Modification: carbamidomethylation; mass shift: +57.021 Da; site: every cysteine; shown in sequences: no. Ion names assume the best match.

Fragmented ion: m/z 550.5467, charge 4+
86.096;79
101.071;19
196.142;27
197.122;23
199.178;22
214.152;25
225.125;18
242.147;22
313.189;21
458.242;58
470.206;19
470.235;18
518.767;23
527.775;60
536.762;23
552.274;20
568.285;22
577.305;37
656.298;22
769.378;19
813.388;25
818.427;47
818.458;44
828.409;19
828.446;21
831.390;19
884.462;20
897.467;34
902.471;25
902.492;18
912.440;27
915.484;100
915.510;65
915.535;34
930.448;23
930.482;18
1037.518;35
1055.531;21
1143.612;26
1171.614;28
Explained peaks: y7 = 818.427; y8 +P = 915.484; y8++ = 458.242; b2 +QL = 242.147; b11++ = 536.762; b12 +V = 1171.614; y8-H2O = 897.467; b2-NH3 = 225.125; b11-H2O++ = 527.775; b12-H2O++ = 577.305; a1 = 101.071; a2 = 214.152; internal-PSGVEW = 656.298; immonium L/I = 86.096
Assignment: QLSSSGRPTASVIPSGVEWIK
Conf.: toss-up
Other candidates: n/a

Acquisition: Species sampled: Homo sapiens. Proteins were proteolysed with trypsin. Spectra were acquired on TripleTOF 5600.